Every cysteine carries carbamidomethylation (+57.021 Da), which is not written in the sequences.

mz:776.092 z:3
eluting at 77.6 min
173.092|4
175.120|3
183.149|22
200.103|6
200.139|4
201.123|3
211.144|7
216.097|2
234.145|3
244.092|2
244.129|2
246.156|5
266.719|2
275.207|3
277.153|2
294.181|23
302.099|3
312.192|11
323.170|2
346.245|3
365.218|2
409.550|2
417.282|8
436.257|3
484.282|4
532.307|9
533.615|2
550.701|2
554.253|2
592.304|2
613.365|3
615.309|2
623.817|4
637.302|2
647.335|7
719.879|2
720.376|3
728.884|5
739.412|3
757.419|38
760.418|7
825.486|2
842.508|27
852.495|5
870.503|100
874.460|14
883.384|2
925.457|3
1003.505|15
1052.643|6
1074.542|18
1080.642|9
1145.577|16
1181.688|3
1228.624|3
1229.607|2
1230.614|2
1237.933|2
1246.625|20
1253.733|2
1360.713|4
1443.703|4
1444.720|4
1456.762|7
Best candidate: RILTESGLPITAAENLDDAAKK
How sure: confident
Modified residues: none | Molecular formula: C100H172N28O35 | Monoisotopic mass: 2325.2540 Da | Matched intensity: 87% | Bonds covered: 15 of 21 | From protein: Succinate--CoA ligase [GDP-forming] subunit beta, mitochondrial (SUCLG2, A0A8P4GB30) | Precursor neutral mass: 2325.254 Da | Order not fixed by the main ion series: R1-E5, S6-G7
Ion assignments: int(TA) 173.092, int(LP-CO) 183.149, int(AK) 200.139, int(LP) 211.144, int(EN-CO) 216.097, int(EN) 244.092, int(TAA) 244.129, y2 275.207, int(PIT-H2O) 294.181, int(DDA) 302.099, int(PIT) 312.192, y3 346.245, y4 417.282, b9^2+ 484.282, y5 532.307, b5 613.365, y12-NH3^2+ 615.309, y12^2+ 623.817, y6 647.335, y14-H2O^2+ 719.879, y14-NH3^2+ 720.376, y14^2+ 728.884, b7-H2O 739.412, b7 757.419, y7 760.418, a8 842.508, b8-H2O 852.495, b8 870.503, y8 874.460, y9 1003.505, a10 1052.643, y10 1074.542, b10 1080.642, y11 1145.577, b11 1181.688, y12-H2O 1228.624, y12-NH3 1229.607, y12-NH3 isotope 1230.614, y12 1246.625, y14 1456.762

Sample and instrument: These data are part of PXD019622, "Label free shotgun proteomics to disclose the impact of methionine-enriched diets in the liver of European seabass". The origin of the sample is Dicentrarchus labrax. Digestion: trypsin. Source instrument: Q Exactive.